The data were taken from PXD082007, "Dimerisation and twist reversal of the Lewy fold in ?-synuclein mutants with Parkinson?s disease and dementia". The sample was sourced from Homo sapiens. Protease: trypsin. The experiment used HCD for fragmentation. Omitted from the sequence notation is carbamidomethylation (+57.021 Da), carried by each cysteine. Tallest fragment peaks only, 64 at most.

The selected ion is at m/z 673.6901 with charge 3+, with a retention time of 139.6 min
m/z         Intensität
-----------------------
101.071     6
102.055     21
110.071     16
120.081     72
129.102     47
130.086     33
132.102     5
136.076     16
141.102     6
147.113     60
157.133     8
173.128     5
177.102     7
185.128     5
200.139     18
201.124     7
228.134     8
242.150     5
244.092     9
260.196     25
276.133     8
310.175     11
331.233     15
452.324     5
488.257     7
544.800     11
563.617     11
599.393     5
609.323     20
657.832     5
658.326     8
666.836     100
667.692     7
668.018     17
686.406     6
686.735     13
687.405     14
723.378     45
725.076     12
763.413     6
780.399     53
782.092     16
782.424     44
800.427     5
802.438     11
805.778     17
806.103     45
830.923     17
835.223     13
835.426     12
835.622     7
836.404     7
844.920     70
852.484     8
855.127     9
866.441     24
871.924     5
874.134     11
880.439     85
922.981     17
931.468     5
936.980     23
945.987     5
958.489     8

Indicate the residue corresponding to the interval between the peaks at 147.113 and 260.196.
The spacing comes out at 113.083. That corresponds to leucine or isoleucine (L/I), residue mass 113.084.

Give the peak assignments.
ion	m/z
imm(Q)	101.07
imm(E)	102.06
imm(F)	120.08
y1-H2O	129.10
y1-NH3	130.09
y1	147.11
int AL-CO	157.13
int AL	185.13
int LN-CO	200.14
int LN	228.13
int NE	244.09
y2	260.20
int QF	276.13
y3	331.23
b9 2+	488.26
b10 2+	544.80
b11 2+	609.32
b12-H2O 2+	657.83
b12-NH3 2+	658.33
b12 2+	666.84
precursor-H2O 3+	667.69
precursor-NH3 3+	668.02
y6	687.41
b13 2+	723.38
b14 2+	780.40
b15-NH3 2+	836.40
b15 2+	844.92
b16-NH3 2+	871.92
b16 2+	880.44
y17-H2O 2+	922.98
y8	931.47
b17 2+	936.98
b9-NH3	958.49

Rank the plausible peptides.
RSSRQFAAALEDLNEAIK
Confidence in the match: 0.99
Other candidates: -